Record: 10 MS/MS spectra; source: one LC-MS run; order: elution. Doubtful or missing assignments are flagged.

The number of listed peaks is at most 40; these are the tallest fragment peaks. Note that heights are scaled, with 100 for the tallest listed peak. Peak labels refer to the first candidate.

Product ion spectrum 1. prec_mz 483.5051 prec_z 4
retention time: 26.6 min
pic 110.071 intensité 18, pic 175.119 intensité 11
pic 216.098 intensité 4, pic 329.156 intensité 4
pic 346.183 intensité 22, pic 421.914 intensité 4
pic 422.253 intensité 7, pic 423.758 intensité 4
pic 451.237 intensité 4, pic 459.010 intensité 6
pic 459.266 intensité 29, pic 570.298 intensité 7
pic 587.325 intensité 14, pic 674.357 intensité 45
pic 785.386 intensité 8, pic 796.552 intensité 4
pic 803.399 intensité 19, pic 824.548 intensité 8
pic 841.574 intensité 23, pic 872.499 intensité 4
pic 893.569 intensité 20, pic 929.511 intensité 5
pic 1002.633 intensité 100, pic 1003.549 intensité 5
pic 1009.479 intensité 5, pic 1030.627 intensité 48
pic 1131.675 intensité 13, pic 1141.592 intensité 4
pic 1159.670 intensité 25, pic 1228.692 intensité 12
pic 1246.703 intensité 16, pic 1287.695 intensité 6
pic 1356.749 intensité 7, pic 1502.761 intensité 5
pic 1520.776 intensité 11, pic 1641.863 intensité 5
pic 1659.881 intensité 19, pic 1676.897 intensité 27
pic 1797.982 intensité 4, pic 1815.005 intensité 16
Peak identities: 175.12 (y1 +R), 346.18 (y3 +GN), 459.27 (y4 +L), 587.33 (y5 +Q), 674.36 (y6 +S), 803.40 (y7 +E), 824.55 (b2 +[+304.2071]-SK[+304.2071]), 329.16 (y3-NH3), 570.30 (y5-NH3), 785.39 (y7-H2O), 1009.48 (y9-H3PO4), 893.57 (b3-H3PO4), 1030.63 (b4-H3PO4), 1159.67 (b5-H3PO4), 1246.70 (b6-H3PO4), 796.55 (a2), 459.01 (prec-H3PO4++++), 216.10 (int SQ), 110.07 (H immonium)
Possible peptides:
1) [+304.2071]-SK[+304.2071]S[+79.9663]HESQLGNR | strong
2) [+304.2071]-S[+79.9663]K[+304.2071]SHESQLGNR | very weak
Molecular formula: C65[13C]14H134N21[15N]4O28P | Monoisotopic mass: 1929.9919 Da | Explained intensity: 52% | Neutral mass: 1929.991 Da | Order taken from the database: S1-K2, S3-H4, G9-N10

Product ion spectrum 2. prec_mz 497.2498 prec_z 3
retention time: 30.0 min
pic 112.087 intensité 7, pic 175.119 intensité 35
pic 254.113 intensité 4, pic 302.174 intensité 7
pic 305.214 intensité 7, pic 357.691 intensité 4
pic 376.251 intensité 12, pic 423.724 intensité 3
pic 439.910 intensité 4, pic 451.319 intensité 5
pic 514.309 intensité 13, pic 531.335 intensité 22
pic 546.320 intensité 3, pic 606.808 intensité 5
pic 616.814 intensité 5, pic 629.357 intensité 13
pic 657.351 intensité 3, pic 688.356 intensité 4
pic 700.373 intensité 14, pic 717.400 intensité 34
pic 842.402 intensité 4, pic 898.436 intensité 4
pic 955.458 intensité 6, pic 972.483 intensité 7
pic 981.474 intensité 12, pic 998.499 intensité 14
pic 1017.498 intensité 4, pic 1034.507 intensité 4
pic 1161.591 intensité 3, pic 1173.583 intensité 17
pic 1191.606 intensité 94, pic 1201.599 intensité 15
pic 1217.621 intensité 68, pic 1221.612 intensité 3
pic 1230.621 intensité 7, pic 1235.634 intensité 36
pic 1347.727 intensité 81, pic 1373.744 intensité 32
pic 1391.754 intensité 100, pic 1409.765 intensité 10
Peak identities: 175.12 (y1 +R), 531.34 (y4 +SLR), 717.40 (y6 +GE), 423.72 (y7++ +E), 376.25 (b1 +[+304.2071]-A), 514.31 (y4-NH3), 700.37 (y6-NH3), 546.32 (b3-H3PO4), 112.09 (R-NH3 immonium), 305.21 (cleaved tag)
Possible peptides:
1) [+304.2071]-ATS[+79.9663]EGESLRR | moderate
2) [+304.2071]-AT[+79.9663]SEGESLRR | very weak
Neutral mass: 1488.728 Da

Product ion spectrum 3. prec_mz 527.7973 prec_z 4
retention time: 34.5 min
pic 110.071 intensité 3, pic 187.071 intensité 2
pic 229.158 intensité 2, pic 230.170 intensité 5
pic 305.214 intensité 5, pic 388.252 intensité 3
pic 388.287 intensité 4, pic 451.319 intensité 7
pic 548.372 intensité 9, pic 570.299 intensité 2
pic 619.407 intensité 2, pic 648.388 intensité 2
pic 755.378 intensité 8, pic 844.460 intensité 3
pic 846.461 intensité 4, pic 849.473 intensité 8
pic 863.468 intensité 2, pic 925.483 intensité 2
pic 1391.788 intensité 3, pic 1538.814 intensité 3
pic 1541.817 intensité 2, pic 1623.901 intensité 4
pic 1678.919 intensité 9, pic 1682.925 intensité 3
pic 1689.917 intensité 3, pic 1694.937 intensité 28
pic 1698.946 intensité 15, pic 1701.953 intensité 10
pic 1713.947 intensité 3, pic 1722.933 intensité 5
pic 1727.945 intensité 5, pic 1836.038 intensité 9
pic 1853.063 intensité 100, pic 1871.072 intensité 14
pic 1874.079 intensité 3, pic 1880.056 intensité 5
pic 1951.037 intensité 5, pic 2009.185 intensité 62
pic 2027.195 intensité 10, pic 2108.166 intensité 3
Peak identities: 451.32 (y1 +K[+304.2071]), 548.37 (y2 +P), 619.41 (y3 +A), 648.39 (y6++ +DK[+304.2071]E), 1391.79 (b7-H3PO4), 2108.17 (prec), 305.21 (cleaved tag)
Possible peptides:
1) [+304.2071]-GNT[+79.9663]RDK[+304.2071]EAPK[+304.2071] | strong
Molecular formula: C69[13C]21H154N19[15N]6O29P | Monoisotopic mass: 2107.1609 Da | Explained intensity: 9% | Neutral mass: 2107.160 Da | Order taken from the database: G1-R4, D5-E7

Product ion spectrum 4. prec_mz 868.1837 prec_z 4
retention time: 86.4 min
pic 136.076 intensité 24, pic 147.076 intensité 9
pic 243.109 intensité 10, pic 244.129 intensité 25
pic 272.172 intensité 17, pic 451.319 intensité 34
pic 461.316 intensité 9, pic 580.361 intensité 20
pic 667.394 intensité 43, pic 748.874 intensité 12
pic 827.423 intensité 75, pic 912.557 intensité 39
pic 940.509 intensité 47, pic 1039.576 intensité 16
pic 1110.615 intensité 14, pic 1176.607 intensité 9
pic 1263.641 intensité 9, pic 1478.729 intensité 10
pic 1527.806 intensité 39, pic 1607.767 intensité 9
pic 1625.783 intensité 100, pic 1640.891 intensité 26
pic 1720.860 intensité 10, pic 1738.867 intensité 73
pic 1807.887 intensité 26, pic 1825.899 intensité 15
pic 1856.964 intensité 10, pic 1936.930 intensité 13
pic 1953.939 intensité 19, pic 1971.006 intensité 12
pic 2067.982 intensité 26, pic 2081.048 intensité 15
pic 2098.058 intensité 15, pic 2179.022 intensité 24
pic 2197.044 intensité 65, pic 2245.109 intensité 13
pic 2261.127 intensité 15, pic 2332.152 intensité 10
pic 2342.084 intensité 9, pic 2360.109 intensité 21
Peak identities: 451.32 (y1 +K[+304.2071]), 580.36 (y2 +E), 667.39 (y3 +S), 827.42 (y4 +C[+57.0215]), 940.51 (y5 +I), 1039.58 (y6 +V), 1110.62 (y7 +A), 461.32 (b1 +[+304.2071]-R), 748.87 (b11++), 1625.78 (b12 +E), 1738.87 (b13 +I), 1825.90 (b14 +S), 2197.04 (b17 +ENQ), 2360.11 (b18 +Y), 912.56 (b6-H3PO4), 1176.61 (b8-H2O), 1263.64 (b9-H2O), 1478.73 (b11-H2O), 1527.81 (b12-H3PO4), 1607.77 (b12-H2O), 1640.89 (b13-H3PO4), 1720.86 (b13-H2O), 1807.89 (b14-H2O), 1856.96 (b15-H3PO4), 1936.93 (b15-H2O), 1971.01 (b16-H3PO4), 2179.02 (b17-H2O), 2342.08 (b18-H2O), 243.11 (int NQ), 136.08 (Y immonium)
Possible peptides:
1) [+304.2071]-RPVSVS[+79.9663]PSSSQEISENQYAVIC[+57.0215]SEK[+304.2071] | strong
2) [+304.2071]-RPVS[+79.9663]VSPSSSQEISENQYAVIC[+57.0215]SEK[+304.2071] | very weak
Molecular formula: C132[13C]14H240N35[15N]4O53PS | Monoisotopic mass: 3468.7093 Da | Explained intensity: 83% | Neutral mass: 3468.706 Da | Order taken from the database: P2-Q11, E15-Q17

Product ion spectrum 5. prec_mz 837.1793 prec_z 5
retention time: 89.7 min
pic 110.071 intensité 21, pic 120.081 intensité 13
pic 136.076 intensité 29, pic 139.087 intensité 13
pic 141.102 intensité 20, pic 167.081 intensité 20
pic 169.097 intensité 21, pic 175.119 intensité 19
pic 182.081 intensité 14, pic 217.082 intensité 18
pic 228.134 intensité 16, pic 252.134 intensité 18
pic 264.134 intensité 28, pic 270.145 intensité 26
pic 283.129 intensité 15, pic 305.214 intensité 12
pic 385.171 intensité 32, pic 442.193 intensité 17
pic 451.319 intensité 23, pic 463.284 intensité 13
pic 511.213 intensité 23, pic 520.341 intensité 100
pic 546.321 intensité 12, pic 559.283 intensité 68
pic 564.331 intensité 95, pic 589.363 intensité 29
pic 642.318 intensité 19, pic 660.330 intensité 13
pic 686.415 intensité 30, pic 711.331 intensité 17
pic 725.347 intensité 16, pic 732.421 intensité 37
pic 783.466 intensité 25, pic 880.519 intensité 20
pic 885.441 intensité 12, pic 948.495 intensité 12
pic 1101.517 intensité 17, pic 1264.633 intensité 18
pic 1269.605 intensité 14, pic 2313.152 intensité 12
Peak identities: 175.12 (y1 +R), 559.28 (y5), 660.33 (y6 +T), 463.28 (b2 +[+304.2071]-SA), 564.33 (b3 +T), 732.42 (b5 +PA), 948.50 (b7 +TD), 1264.63 (b11), 642.32 (y6-H2O), 885.44 (y9-H3PO4), 1101.52 (y11-H3PO4), 1269.61 (y13-H3PO4), 546.32 (b3-H2O), 252.13 (int ATP-H2O), 270.15 (int ATP), 385.17 (int PATD), 442.19 (int PATDG), 305.21 (cleaved tag)
Possible peptides:
1) [+304.2071]-SATPATDGSATPATDGSVT[+79.9663]PATDGSITPATDGS[+79.9663]VTPATDR | very weak
2) [+304.2071]-SATPATDGSATPATDGSVTPATDGSIT[+79.9663]PATDGS[+79.9663]VTPATDR | very weak
3) [+304.2071]-SATPATDGSATPATDGSVT[+79.9663]PATDGSITPATDGSVT[+79.9663]PATDR | very weak
4) [+304.2071]-SATPATDGSATPATDGS[+79.9663]VTPATDGSITPATDGS[+79.9663]VTPATDR | very weak
Neutral mass: 4180.860 Da

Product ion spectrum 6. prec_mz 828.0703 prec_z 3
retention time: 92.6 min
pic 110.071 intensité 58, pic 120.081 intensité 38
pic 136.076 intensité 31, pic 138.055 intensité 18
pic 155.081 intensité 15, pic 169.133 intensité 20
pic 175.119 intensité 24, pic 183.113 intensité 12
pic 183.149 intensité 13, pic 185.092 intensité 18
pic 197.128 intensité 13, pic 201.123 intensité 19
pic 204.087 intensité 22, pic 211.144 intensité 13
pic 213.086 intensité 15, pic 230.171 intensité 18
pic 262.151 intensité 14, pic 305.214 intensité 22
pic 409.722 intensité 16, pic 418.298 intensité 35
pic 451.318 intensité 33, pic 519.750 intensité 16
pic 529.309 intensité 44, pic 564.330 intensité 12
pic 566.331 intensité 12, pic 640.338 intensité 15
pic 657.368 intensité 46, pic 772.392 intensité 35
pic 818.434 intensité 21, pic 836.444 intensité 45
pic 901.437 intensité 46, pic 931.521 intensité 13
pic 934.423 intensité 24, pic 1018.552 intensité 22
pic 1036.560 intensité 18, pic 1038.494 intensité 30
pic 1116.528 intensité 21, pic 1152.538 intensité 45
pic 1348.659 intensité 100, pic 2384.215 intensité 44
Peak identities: 175.12 (y1 +R), 262.15 (y2 +S), 529.31 (y5 +PAV), 657.37 (y6 +Q), 772.39 (y7 +D), 901.44 (y8 +E), 1038.49 (y9 +H), 519.75 (y9++), 1152.54 (y10 +N), 1348.66 (y12 +PV), 418.30 (b1 +[+304.2071]-L), 934.42 (b5), 640.34 (y6-NH3), 836.44 (b5-H3PO4), 1036.56 (b7-H3PO4), 1116.53 (b7-H2O), 169.13 (int PV-CO), 183.11 (int LS-H2O), 185.09 (int SP), 197.13 (int PV), 201.12 (int LS), 110.07 (H immonium), 120.08 (F immonium), 305.21 (cleaved tag)
Possible peptides:
1) [+304.2071]-LSS[+79.9663]FDLSPVNHEDQPAVSR | weak
2) [+304.2071]-LS[+79.9663]SFDLSPVNHEDQPAVSR | weak
Neutral mass: 2481.189 Da

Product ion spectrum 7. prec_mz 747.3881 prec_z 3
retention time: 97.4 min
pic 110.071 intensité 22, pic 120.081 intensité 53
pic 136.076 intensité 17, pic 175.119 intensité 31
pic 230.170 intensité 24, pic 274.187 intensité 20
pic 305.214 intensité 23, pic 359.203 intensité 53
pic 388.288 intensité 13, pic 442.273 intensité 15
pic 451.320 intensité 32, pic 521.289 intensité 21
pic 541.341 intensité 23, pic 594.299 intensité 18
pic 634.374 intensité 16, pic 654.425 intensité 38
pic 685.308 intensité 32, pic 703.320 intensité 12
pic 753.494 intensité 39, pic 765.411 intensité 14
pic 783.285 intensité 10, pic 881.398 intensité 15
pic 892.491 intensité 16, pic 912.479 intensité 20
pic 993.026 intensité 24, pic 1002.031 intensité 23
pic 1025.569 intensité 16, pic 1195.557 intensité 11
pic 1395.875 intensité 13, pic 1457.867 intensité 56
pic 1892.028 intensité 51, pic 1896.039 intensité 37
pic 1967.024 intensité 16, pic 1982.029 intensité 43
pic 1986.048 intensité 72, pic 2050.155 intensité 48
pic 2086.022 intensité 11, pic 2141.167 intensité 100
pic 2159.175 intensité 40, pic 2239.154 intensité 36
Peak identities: 175.12 (y1 +R), 359.20 (y3 +PS), 783.29 (y6 +PC[+57.0215]S[+79.9663]), 521.29 (b2 +[+304.2071]-TD), 634.37 (b3 +L), 765.41 (b4 +M), 912.48 (b5 +F), 1025.57 (b6 +L), 1457.87 (b7 +K[+304.2071]), 685.31 (y6-H3PO4), 892.49 (b10-H3PO4++), 120.08 (F immonium), 305.21 (cleaved tag)
Possible peptides:
1) [+304.2071]-TDLMFLK[+304.2071]PC[+57.0215]S[+79.9663]PSR | very strong
Molecular formula: C83[13C]14H161N20[15N]4O29PS2 | Monoisotopic mass: 2239.1391 Da | Explained intensity: 31% | Neutral mass: 2239.142 Da | Order taken from the database: T1-D2, P8-S10, P11-S12

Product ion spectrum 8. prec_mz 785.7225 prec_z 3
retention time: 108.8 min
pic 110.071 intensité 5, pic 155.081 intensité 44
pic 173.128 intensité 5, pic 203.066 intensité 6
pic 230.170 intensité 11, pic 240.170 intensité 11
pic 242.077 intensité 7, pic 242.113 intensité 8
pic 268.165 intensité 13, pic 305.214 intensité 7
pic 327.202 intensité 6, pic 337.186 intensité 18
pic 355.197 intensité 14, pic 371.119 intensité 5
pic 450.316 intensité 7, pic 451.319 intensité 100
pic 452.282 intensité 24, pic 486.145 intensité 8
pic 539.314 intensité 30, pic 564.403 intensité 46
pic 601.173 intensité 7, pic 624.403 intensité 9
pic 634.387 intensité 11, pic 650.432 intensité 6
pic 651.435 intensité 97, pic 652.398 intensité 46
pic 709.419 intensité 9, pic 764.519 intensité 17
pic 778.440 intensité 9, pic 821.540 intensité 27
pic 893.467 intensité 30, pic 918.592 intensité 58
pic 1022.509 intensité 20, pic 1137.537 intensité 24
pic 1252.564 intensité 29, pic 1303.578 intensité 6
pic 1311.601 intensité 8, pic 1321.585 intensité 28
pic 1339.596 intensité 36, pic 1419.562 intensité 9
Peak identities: 451.32 (y1 +K[+304.2071]), 564.40 (y2 +I), 651.44 (y3 +S), 764.52 (y4 +L), 821.54 (y5 +G), 918.59 (y6 +P), 452.28 (b1 +[+304.2071]-F), 539.31 (b2 +S), 652.40 (b3 +I), 709.42 (b4 +G), 634.39 (b3-H2O), 778.44 (b5-H3PO4), 893.47 (b6-H3PO4), 1022.51 (b7-H3PO4), 1137.54 (b8-H3PO4), 1252.56 (b9-H3PO4), 1339.60 (b10-H3PO4), 1419.56 (b10-H2O), 624.40 (a3), 155.08 (int PG), 203.07 (int DS), 242.11 (int SPG), 268.17 (int PGL), 355.20 (int SPGL), 305.21 (cleaved tag)
Possible peptides:
1) [+304.2071]-FSIGS[+79.9663]DEDDSPGLSIK[+304.2071] | very strong
Molecular formula: C87[13C]14H162N19[15N]4O38P | Monoisotopic mass: 2354.1540 Da | Explained intensity: 84% | Neutral mass: 2354.146 Da | Order taken from the database: S5-S10

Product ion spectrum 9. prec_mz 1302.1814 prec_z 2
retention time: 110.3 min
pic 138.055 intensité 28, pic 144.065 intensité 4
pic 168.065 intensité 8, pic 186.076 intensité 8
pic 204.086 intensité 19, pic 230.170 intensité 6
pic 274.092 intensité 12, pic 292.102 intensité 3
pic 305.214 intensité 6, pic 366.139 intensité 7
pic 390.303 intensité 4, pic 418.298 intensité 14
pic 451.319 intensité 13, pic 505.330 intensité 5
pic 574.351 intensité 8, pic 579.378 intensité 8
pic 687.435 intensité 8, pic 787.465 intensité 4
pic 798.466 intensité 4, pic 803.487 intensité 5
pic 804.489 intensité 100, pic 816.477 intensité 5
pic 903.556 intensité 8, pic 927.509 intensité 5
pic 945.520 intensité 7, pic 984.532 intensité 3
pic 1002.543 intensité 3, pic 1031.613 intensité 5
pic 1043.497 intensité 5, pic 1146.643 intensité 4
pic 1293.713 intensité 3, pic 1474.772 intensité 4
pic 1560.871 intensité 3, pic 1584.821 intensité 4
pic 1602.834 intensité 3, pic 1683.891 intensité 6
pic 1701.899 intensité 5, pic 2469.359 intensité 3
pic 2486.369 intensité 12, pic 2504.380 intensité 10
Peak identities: 451.32 (y1 +K[+304.2071]), 579.38 (y2 +Q), 804.49 (y4 +PQ), 903.56 (y5 +V), 1031.61 (y6 +Q), 1146.64 (y7 +D), 1293.71 (y8 +F), 1560.87 (y11 +GPL), 418.30 (b1 +[+304.2071]-L), 505.33 (b2 +S), 1043.50 (b6), 787.47 (y4-NH3), 574.35 (b3-H3PO4), 687.44 (b4-H3PO4), 816.48 (b5-H3PO4), 945.52 (b6-H3PO4), 1002.54 (b7-H3PO4), 1474.77 (b11-H3PO4), 1602.83 (b12-H3PO4), 1701.90 (b13-H3PO4), 390.30 (a1), 305.21 (cleaved tag)
Possible peptides:
1) [+304.2071]-LSS[+79.9663]IEEGPLFDQVPQQK[+304.2071] | very strong
Molecular formula: C101[13C]14H186N23[15N]4O38P | Monoisotopic mass: 2602.3541 Da | Explained intensity: 61% | Neutral mass: 2602.348 Da | Order taken from the database: S3-E6, G7-L9, P14-Q15

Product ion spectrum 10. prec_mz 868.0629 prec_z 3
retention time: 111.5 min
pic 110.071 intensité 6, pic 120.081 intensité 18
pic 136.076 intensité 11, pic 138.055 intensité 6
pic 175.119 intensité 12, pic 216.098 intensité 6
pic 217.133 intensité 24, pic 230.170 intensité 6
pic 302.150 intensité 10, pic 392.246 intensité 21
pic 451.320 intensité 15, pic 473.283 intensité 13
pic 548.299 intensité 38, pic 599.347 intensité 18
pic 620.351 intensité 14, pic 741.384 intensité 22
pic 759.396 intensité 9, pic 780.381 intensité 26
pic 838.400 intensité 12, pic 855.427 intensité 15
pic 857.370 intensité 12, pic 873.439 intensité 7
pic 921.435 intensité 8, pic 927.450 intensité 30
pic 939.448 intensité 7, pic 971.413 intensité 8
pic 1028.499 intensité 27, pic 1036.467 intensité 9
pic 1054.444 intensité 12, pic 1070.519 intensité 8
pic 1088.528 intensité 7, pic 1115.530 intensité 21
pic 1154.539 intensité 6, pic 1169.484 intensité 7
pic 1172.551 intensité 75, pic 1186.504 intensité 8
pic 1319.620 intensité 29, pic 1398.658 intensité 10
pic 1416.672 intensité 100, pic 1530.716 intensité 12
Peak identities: 175.12 (y1 +R), 473.28 (y4 +GLQ), 620.35 (y5 +F), 780.38 (y6 +C[+57.0215]), 927.45 (y7 +F), 1028.50 (y8 +T), 1115.53 (y9 +S), 1172.55 (y10 +G), 1319.62 (y11 +F), 1416.67 (y12 +P), 1530.72 (y13 +N), 392.25 (b1 +[+304.2071]-S), 857.37 (b5), 971.41 (b6 +N), 1186.50 (b8 +TN), 1154.54 (y10-H2O), 1398.66 (y12-H2O), 548.30 (b3-H3PO4), 759.40 (b5-H3PO4), 873.44 (b6-H3PO4), 1054.44 (b7-H2O), 1088.53 (b8-H3PO4), 1169.48 (b8-NH3), 216.10 (int NT), 302.15 (int PFG), 120.08 (F immonium)
Possible peptides:
1) [+304.2071]-SSS[+79.9663]PNNTNPFGSTFC[+57.0215]FGLQR | moderate
2) [+304.2071]-SS[+79.9663]SPNNTNPFGSTFC[+57.0215]FGLQR | very weak
Neutral mass: 2601.167 Da

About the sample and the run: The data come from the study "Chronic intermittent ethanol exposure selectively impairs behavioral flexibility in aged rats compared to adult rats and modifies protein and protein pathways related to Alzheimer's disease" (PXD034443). organism=Rattus norvegicus. Sample conditions: material: hippocampus; time: young adult (8 weeks old at start); extract: phosphopeptide enrichment; tmt mix: ethanol gavage and water gavage rats; fraction: 3. Proteins were digested with trypsin. Tandem mass spectra were obtained on Q Exactive HF.